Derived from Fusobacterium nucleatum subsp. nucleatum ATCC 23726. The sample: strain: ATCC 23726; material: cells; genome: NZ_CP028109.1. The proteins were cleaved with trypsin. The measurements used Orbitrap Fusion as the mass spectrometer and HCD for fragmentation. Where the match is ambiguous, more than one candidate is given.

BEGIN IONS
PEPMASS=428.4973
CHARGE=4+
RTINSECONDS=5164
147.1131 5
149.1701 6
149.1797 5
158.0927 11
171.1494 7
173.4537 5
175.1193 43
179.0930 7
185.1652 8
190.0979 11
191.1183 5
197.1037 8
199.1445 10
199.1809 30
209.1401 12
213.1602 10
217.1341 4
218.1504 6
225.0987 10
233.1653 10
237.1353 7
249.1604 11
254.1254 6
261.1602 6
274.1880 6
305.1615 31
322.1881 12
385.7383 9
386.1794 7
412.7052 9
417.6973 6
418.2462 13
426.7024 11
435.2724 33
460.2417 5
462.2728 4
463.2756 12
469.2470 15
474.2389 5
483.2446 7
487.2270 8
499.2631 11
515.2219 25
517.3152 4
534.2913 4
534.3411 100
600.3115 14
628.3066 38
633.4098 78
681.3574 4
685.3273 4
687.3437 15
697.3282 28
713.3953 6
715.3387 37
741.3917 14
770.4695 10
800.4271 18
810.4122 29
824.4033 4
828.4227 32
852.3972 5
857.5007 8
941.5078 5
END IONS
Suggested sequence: LINRDELSHVVLFR
Conf.: 0.99
Also possible: n/a
Calculated monoisotopic mass: 1709.9577 Da | Bonds covered: 8 of 13 | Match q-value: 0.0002 | Residues the ladder does not order: L1-E6
Assignments: 175.1193 -> y1+ +R, 322.1881 -> y2+ +F, 435.2724 -> y3+ +L, 534.3411 -> y4+ +V, 633.4098 -> y5+ +V, 770.4695 -> y6+ +H, 385.7383 -> y6++, 857.5007 -> y7+ +S, 741.3917 -> b6+, 941.5078 -> b8+ +LS, 158.0927 -> y1-NH3+, 305.1615 -> y2-NH3+, 418.2462 -> y3-NH3+, 517.3152 -> y4-NH3+, 199.1809 -> a2+, 713.3953 -> a6+, 171.1494 -> VV-CO internal, 185.1652 -> VL-CO internal, 197.1037 -> SH-CO internal, 199.1445 -> VV internal, 209.1401 -> HV-CO internal, 213.1602 -> VL internal, 225.0987 -> SH internal, 233.1653 -> LF-CO internal, 237.1353 -> HV internal, 261.1602 -> LF internal, 386.1794 -> NRD internal, 499.2631 -> INRD internal, 515.2219 -> NRDE internal